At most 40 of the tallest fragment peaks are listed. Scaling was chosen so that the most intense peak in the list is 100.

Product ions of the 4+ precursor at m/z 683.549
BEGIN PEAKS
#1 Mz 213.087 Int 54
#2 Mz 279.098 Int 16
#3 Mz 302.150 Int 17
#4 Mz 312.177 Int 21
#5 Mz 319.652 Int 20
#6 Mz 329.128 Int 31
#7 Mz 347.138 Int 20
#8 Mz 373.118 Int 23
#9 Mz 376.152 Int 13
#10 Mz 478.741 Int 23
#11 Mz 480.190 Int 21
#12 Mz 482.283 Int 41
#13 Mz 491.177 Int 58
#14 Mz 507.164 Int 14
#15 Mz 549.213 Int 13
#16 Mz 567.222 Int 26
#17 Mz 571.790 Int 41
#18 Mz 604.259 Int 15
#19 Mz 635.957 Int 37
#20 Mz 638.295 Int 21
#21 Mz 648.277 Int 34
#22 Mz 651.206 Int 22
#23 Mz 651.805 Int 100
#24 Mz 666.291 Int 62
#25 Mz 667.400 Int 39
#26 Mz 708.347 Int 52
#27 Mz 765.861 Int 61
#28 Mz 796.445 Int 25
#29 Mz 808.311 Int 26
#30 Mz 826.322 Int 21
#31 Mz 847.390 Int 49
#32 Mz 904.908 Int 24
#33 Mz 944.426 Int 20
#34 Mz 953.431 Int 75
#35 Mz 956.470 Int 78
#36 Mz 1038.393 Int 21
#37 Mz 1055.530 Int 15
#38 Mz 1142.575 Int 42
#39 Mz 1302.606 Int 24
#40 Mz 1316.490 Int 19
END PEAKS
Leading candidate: [+27.9949]-YKC[+57.0215]SVC[+57.0215]PDYDLC[+57.0215]SVC[+57.0215]EGKGLHR
ID confidence: good, 85%
Other contenders: none close
Modified residues: formylation on the N-terminus, carbamidomethylation on C3, carbamidomethylation on C6, carbamidomethylation on C12 and carbamidomethylation on C15; Theoretical neutral mass: 2730.1659 Da; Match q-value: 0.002; Observed mass: 2730.167 Da; Order taken from the database: Y1-C3, S13-V14, G17-K18, G19-L20, H21-R22
Explained peaks:
ion	m/z
y11 2+	651.805
y8	956.470
y16 2+	953.431
b5	666.291
y13 2+	765.861
int(PDYD)	491.177
int(PD)	213.087
y12 2+	708.347
y14 2+	847.390
y10	1142.575
y10 2+	571.790
y4	482.283
y6	667.400
y16 3+	635.957
b5-H2O	648.277
int(C[+57.0215]SV-H2O)	329.128
b4	567.222
b6-H2O	808.311
y7	796.445
y15 2+	904.908
y11	1302.606
int(C[+57.0215]PD)	373.118
y8 2+	478.741
b3	480.190
b8	1038.393
a5	638.295
b6	826.322
y2	312.177
int(C[+57.0215]SV)	347.138
y16-H2O 2+	944.426
b10	1316.490
b2-H2O	302.150
int(DY)	279.098
int(PDYDL)	604.259
b4-H2O	549.213
int(PDY)	376.152

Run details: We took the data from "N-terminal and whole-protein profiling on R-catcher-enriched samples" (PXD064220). Sampled organism(s): Homo sapiens. R-catcher pull-down; lysis in guanidine with TCEP and chloroacetamide; tryptic digestion; high-pH RPLC fractionation concatenated to 12 fractions; nano-LC C18 50 cm, Q Exactive, data-dependent MS/MS. Sample conditions: material: cell line lysate, R-catcher-enriched proteins; treatment: R-catcher pull-down (N-terminal arginylation binder); extract: whole-protein tryptic digest, high-pH RPLC fractionated; fraction: high-pH fraction 05. Digestion: trypsin. MS instrument: Q Exactive | fragmentation: HCD.